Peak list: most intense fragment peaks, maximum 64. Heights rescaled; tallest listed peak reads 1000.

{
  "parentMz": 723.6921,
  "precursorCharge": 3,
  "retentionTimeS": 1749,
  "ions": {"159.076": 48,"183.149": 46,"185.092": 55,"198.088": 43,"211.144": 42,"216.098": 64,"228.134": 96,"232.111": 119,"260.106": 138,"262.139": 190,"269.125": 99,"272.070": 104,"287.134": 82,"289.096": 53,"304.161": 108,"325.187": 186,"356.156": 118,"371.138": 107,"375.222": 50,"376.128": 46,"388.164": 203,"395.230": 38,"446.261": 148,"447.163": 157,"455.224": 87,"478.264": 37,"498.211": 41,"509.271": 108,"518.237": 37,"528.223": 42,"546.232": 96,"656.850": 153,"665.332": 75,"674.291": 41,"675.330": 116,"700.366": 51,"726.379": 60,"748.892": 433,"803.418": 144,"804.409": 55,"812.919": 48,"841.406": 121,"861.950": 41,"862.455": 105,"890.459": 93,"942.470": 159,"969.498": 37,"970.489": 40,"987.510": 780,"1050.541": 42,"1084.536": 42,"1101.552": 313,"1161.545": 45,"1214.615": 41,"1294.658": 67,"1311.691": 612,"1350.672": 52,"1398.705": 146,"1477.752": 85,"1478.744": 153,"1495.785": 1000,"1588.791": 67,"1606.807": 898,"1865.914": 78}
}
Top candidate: ASQC[Carbamidomethyl]VQPSPLNPSKNDALDK
ID confidence: secure, 99%
Calculated monoisotopic mass: 2168.0532 Da; Bond coverage: 15 of 19; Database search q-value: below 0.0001; Protein match: Peptidase M20 dimerisation domain-containing protein (SMACR_08404, A0A8S8ZI54); Location: 67-86; Taxon: Sordaria macrospora; Precursor neutral mass: 2168.054 Da; Specificity: one end was not made by the enzyme; Stretches of unproven order: A1-S2, P9-L10, N15-D16, D19-K20
Peak annotations: 262.14 -> y2; 375.22 -> y3; 446.26 -> y4; 675.33 -> y6; 803.42 -> y7; 890.46 -> y8; 987.51 -> y9; 1101.55 -> y10; 1311.69 -> y12; 1398.71 -> y13; 1495.79 -> y14; 861.95 -> y16++; 159.08 -> b2; 287.13 -> b3; 447.16 -> b4; 546.23 -> b5; 674.29 -> b6; 969.50 -> y9-H2O; 970.49 -> y9-NH3; 1084.54 -> y10-NH3; 1294.66 -> y12-NH3; 1477.75 -> y14-H2O; 1478.74 -> y14-NH3; 1606.81 -> y15-NH3; 1865.91 -> y17-NH3; 269.13 -> b3-H2O; 528.22 -> b5-H2O; 518.24 -> a5; 183.15 -> internal-PL-CO; 185.09 -> internal-PS; 198.09 -> internal-SQ-H2O; 211.14 -> internal-PL; 216.10 -> internal-SQ; 228.13 -> internal-VQ; 232.11 -> internal-C[Carbamidomethyl]V-CO; 260.11 -> internal-C[Carbamidomethyl]V; 289.10 -> internal-QC[Carbamidomethyl]; 325.19 -> internal-VQP; 376.13 -> internal-SQC[Carbamidomethyl]; 388.16 -> internal-QC[Carbamidomethyl]V; 395.23 -> internal-PSPL; 509.27 -> internal-PSPLN

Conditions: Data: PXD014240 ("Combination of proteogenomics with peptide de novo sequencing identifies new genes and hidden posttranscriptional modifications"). Sample: Sordaria macrospora. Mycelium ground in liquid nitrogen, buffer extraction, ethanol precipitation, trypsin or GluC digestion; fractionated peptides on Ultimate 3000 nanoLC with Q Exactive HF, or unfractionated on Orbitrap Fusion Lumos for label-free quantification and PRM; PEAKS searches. Proteolytic enzyme: trypsin.